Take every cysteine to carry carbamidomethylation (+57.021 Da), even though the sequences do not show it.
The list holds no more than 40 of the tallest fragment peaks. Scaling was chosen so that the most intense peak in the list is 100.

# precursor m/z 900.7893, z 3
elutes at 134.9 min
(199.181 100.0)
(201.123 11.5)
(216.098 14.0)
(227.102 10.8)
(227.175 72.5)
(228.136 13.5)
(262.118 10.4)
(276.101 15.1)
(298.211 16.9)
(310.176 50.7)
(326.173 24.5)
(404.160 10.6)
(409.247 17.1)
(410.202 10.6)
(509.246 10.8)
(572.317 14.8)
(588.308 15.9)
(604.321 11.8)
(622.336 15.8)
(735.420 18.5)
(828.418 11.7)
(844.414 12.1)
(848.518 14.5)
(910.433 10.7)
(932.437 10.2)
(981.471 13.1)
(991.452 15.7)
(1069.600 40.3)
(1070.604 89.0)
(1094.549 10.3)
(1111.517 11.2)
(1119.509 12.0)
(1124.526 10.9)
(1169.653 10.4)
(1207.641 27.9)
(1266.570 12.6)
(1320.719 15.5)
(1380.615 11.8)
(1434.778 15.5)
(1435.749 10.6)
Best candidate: LLATQAHLGSTNLNFQM[+31.9898]QQYVYK
Assignment confidence: fairly high
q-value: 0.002; From protein: Small ribosomal subunit protein uS2 (rps-0, P46769); Species: Caenorhabditis elegans; Neutral mass: 2699.346 Da; Residues the ladder does not order: T4-H7, L8-N12, Y22-K23
Fragment annotation: a2 at 199.18 | TN internal at 216.10 | b2 at 227.18 | NL internal at 228.14 | NF internal at 262.12 | b3 at 298.21 | y2 at 310.18 | y3 at 409.25 | y4 at 572.32 | b12^2 at 604.32 | b7 at 735.42 | y6 at 828.42 | y7 at 991.45 | y8 at 1119.51 | b12 at 1207.64 | y9 at 1266.57 | b13 at 1320.72 | y10 at 1380.62 | b14 at 1434.78

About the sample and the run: Species listed for the study: Caenorhabditis elegans and Homo sapiens. The proteins were cleaved with trypsin. For these measurements the instrument was Q Exactive HF and fragmentation was done by HCD.